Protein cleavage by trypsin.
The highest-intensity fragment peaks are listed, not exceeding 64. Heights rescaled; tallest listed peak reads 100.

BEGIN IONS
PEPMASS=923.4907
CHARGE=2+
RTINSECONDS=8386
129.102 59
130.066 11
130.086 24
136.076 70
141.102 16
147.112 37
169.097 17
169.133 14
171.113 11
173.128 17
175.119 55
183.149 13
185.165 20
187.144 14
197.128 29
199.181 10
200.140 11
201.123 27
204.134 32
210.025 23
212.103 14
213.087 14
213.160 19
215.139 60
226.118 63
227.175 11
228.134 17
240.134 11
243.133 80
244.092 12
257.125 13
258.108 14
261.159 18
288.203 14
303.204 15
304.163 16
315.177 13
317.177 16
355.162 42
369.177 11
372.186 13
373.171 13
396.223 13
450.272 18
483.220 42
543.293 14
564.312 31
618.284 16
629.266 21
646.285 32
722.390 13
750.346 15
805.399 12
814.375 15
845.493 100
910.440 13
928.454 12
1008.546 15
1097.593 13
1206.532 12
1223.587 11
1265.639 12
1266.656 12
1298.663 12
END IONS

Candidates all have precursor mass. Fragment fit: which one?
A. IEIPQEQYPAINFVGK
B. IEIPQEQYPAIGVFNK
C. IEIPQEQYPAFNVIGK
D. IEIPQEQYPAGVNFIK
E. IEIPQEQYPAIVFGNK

A: IEIPQEQYPAINFVGK. Matched b and y ions per candidate: 9 for A, 7 for B, 6 for C, 5 for D and 7 for E.

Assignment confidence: near certain
Fragment annotation: y1-H2O (129.102) | y1-NH3 (130.086) | immonium Y (136.076) | y1 (147.112) | y2 (204.134) | a2 (215.139) | b2 (243.133) | y3 (303.204) | internal FVG (304.163) | internal PQE (355.162) | internal PAIN (396.223) | y4 (450.272) | internal PQEQ (483.220) | internal PAINF (543.293) | y5 (564.312) | internal PQEQY (646.285) | y8 (845.493) | y9 (1008.546) | y11 (1265.639)